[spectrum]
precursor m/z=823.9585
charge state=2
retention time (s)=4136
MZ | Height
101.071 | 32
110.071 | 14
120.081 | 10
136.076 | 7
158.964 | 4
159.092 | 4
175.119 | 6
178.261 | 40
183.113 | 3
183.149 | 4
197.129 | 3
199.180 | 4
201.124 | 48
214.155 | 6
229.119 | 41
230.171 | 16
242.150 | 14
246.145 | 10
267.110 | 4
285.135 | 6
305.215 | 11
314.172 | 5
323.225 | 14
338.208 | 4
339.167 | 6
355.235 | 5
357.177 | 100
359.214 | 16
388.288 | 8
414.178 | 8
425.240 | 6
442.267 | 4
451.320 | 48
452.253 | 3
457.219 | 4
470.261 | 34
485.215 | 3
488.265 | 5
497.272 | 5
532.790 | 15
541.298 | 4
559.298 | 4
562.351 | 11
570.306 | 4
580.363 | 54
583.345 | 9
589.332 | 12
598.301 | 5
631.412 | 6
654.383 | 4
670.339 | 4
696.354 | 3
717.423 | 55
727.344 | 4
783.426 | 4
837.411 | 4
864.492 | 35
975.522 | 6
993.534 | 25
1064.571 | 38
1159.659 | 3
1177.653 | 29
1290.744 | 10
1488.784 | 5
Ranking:
1. DLQILAEFHEK(+304.21) | 99%
Elemental formula: C69[13C]7H120N16[15N]2O22; Calculated monoisotopic mass: 1645.9000 Da; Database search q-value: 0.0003; Residues the ladder does not order: D1-L2
Fragment ions:
| m/z | ion |
|---|---|
| 101.071 | Imm-Q |
| 110.071 | Imm-H |
| 120.081 | Imm-F |
| 201.124 | a2 |
| 214.155 | LQ-CO internal |
| 229.119 | b2 |
| 242.150 | LQ internal |
| 267.110 | HE internal |
| 285.135 | FH internal |
| 305.215 | tag ion |
| 314.172 | LAE internal |
| 339.167 | b3-H2O |
| 355.235 | LQI internal |
| 357.177 | b3 |
| 414.178 | EFH internal |
| 442.267 | a4 |
| 451.320 | y1 |
| 452.253 | b4-H2O |
| 470.261 | b4 |
| 485.215 | AEFH internal |
| 488.265 | y5-H2O^2 |
| 497.272 | y5^2 |
| 532.790 | y6^2 |
| 562.351 | y2-H2O |
| 580.363 | y2 |
| 583.345 | b5 |
| 589.332 | y7^2 |
| 654.383 | b6 |
| 717.423 | y3 |
| 783.426 | b7 |
| 864.492 | y4 |
| 975.522 | y5-H2O |
| 993.534 | y5 |
| 1064.571 | y6 |
| 1177.653 | y7 |
| 1290.744 | y8 |

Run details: Source organism: Mus musculus. Sample details: material: heart. The digest was prepared with trypsin. Spectra were recorded on Orbitrap Fusion Lumos using HCD fragmentation.